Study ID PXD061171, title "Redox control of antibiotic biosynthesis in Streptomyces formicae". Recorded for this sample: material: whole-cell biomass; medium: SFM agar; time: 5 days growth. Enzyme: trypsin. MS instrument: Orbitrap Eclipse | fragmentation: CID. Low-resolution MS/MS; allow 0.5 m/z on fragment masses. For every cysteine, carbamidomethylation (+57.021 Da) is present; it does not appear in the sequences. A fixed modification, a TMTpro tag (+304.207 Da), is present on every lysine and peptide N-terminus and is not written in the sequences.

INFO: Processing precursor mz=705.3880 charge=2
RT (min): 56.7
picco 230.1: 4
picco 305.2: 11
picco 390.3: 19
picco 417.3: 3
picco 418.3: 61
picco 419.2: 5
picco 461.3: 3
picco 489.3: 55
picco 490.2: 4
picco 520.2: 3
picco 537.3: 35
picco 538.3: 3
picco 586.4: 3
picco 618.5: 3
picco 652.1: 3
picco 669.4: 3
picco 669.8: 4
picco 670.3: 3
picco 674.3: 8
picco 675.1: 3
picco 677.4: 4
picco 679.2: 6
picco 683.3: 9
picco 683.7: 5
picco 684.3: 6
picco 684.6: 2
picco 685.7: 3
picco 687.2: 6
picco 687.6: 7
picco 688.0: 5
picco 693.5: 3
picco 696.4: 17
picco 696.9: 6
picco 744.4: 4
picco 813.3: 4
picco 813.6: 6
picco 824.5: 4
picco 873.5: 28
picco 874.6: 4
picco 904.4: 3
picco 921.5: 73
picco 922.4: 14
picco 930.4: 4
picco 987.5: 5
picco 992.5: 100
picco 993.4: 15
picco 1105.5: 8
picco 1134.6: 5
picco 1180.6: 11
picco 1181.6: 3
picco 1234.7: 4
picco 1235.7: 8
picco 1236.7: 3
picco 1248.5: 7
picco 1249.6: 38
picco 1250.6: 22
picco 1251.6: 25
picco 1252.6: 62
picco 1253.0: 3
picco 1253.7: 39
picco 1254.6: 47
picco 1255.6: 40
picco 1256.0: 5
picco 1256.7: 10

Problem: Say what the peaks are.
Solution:
mz,ion
537.3,y5
824.5,y8
921.5,y9
992.5,y10
418.3,b1
489.3,b2
586.4,b3
744.4,b5
873.5,b6
930.4,b7
987.5,b8
1134.6,b9
1235.7,b10
520.2,y5-NH3
904.4,y9-NH3
390.3,a1
696.4,prec-H2O++
419.2,b1 isotope
490.2,b2 isotope
538.3,y5 isotope
874.6,b6 isotope
922.4,y9 isotope
993.4,y10 isotope
1236.7,b10 isotope

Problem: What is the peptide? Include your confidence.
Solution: IAPGTEGGFTR
Estimated confidence: fairly high, 95%

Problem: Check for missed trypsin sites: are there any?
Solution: None were missed.

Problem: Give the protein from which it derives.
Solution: Aconitate hydratase (KY5_6133, A0A291QHG3), residues 741 to 751.